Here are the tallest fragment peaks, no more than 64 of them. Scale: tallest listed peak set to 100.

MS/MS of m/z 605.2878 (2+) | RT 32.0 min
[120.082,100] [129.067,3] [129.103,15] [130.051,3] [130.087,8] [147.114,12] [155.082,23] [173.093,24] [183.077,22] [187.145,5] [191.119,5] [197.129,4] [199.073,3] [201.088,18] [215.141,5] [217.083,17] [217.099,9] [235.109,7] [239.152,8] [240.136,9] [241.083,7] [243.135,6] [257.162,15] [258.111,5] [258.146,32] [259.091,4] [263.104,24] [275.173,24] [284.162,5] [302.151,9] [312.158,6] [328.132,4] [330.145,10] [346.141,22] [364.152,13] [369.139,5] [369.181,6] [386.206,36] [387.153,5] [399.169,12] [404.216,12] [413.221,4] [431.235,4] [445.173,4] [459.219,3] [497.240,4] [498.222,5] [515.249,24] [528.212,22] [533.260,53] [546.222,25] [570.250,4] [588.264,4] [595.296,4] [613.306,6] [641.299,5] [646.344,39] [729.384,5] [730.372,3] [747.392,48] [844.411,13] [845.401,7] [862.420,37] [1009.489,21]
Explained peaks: 147.114 -> y1+ +K; 275.173 -> y2+ +Q; 404.216 -> y3+ +E; 533.260 -> y4+ +Q[+0.9840]; 646.344 -> y5+ +I; 747.392 -> y6+ +T; 862.420 -> y7+ +D; 1009.489 -> y8+ +F; 201.088 -> b2+ +EA; 129.103 -> y1-H2O+; 130.087 -> y1-NH3+; 257.162 -> y2-H2O+; 258.146 -> y2-NH3+; 386.206 -> y3-H2O+; 515.249 -> y4-H2O+; 729.384 -> y6-H2O+; 730.372 -> y6-NH3+; 844.411 -> y7-H2O+; 845.401 -> y7-NH3+; 183.077 -> b2-H2O+; 330.145 -> b3-H2O+; 445.173 -> b4-H2O+; 546.222 -> b5-H2O+; 173.093 -> a2+; 187.145 -> int(TI-CO); 197.129 -> int(TI-H2O); 199.073 -> int(DT-H2O); 215.141 -> int(TI); 217.083 -> int(DT); 235.109 -> int(FD-CO); 241.083 -> int(Q[+0.9840]E-H2O); 243.135 -> int(IQ[+0.9840]); 258.111 -> int(EQ); 259.091 -> int(Q[+0.9840]E); 263.104 -> int(FD); 346.141 -> int(FDT-H2O); 364.152 -> int(FDT); 387.153 -> int(Q[+0.9840]EQ); 120.082 -> imm F
Peptide: EAFDTIQ[+0.9840]EQK (confident)
Calculated monoisotopic mass: 1208.5561 Da | Precursor mass error: +4.1 ppm | Explained intensity: 81% | Backbone bonds with an ion: 8 of 9 | Species: Homo sapiens | Order not shown by the fragments: E1-A2

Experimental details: The analysed material came from Homo sapiens. Proteins were proteolysed with trypsin. These are HCD spectra.